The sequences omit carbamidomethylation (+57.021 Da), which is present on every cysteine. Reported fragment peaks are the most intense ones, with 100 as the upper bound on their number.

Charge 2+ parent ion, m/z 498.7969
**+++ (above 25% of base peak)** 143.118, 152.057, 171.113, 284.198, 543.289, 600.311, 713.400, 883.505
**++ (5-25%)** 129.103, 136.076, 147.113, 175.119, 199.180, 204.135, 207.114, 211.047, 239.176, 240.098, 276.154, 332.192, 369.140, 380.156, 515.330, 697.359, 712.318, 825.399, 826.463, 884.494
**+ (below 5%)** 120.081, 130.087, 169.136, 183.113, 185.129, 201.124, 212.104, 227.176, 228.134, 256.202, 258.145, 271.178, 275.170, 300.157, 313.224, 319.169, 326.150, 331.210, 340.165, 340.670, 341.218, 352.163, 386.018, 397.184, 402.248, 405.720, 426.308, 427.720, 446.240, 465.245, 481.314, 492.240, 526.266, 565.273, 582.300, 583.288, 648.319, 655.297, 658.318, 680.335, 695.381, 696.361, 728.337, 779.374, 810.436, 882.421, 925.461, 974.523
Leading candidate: IGILGPNGAGK
ID confidence: 95%
Modifications: none; Molecular formula: C44H77N13O13; Monoisotopic mass: 995.5764 Da; Bond coverage: 10 of 10; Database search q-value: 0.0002; Residues whose order the peaks leave open: none
Peaks accounted for: y1-H2O at 129.103 | y1-NH3 at 130.087 | a2 at 143.118 | y1 at 147.113 | b2 at 171.113 | internal IL-CO at 199.180 | y2 at 204.135 | internal PN at 212.104 | internal IL at 227.176 | a3 at 256.202 | y3-NH3 at 258.145 | y3 at 275.170 | b3 at 284.198 | internal GPNG at 326.150 | y4 at 332.192 | internal PNGA at 340.165 | internal GILG at 341.218 | internal PNGAG at 397.184 | y5 at 446.240 | y6-NH3 at 526.266 | y6 at 543.289 | y7-NH3 at 583.288 | y7 at 600.311 | y8-NH3 at 696.361 | y8 at 713.400 | y10 at 883.505

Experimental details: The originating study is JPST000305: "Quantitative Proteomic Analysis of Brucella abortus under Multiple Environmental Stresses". The sample was sourced from Brucella abortus. Sample conditions: strain: 104-M; material: cells. Digest: trypsin. Instrument for these spectra: Q Exactive.